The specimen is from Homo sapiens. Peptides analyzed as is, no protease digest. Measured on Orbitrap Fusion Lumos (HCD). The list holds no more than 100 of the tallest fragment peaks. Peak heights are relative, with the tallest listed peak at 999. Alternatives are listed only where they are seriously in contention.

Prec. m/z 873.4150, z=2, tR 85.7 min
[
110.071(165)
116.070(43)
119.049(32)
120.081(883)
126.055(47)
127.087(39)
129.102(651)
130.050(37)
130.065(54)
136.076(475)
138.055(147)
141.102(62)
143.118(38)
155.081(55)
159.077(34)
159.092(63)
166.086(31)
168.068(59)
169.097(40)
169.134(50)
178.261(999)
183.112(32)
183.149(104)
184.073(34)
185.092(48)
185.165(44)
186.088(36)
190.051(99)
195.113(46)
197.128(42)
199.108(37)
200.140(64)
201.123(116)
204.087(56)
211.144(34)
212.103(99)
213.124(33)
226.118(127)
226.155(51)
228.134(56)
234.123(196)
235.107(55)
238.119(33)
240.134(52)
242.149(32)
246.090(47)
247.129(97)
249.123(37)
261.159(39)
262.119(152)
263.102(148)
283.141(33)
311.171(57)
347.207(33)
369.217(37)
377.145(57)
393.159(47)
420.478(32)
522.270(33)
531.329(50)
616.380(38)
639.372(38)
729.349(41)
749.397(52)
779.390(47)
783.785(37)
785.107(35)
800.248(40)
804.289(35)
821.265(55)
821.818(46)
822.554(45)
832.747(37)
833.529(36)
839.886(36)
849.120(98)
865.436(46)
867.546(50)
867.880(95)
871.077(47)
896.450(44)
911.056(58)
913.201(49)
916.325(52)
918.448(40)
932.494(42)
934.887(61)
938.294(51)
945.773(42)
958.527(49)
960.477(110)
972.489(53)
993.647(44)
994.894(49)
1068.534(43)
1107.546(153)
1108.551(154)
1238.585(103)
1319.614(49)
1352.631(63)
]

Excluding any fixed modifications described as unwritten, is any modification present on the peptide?
No modification to report.

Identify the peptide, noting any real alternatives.
AKFALNGEEFMNFDL
Assignment confidence: firm
Close rivals: none

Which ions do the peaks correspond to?
120.081 [imm(F)] | 183.112 [b2-NH3] | 200.140 [b2] | 247.129 [y2] | 347.207 [b3] | 531.329 [b5] | 960.477 [b9] | 1107.546 [b10] | 1108.551 [b10 isotope] | 1238.585 [b11] | 1352.631 [b12]

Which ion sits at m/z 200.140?
m/z 200.140, ion b2, the first 2 residues (AK), charge 1+.